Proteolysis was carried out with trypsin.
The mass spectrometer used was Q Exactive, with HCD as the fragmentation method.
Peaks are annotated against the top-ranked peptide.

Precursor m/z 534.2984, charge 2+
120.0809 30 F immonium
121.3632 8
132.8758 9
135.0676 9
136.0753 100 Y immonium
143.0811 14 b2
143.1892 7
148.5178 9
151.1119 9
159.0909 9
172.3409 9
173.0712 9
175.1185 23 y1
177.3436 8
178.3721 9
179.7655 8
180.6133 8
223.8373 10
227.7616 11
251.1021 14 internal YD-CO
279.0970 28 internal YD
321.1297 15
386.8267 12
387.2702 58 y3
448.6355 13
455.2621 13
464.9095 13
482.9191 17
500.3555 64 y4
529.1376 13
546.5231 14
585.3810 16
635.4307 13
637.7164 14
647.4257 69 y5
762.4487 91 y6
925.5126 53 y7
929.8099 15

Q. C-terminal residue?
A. Arginine, written R.

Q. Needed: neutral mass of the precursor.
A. 1066.582 Da, which is the difference m/z − 1.00728 multiplied by 2.

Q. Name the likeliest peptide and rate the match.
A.
1. AAYDFLVLR (confidence 0.99)

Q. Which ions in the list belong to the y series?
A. y1, y3, y4, y5, y6 and y7.

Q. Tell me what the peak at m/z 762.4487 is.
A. Assignment for m/z 762.4487: y6, i.e. the last 6 residues (DFLVLR), charge 1+.

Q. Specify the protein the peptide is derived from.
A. Poly(A) polymerase I (pcnB, A0A2K8UAJ4), residues 381 to 389.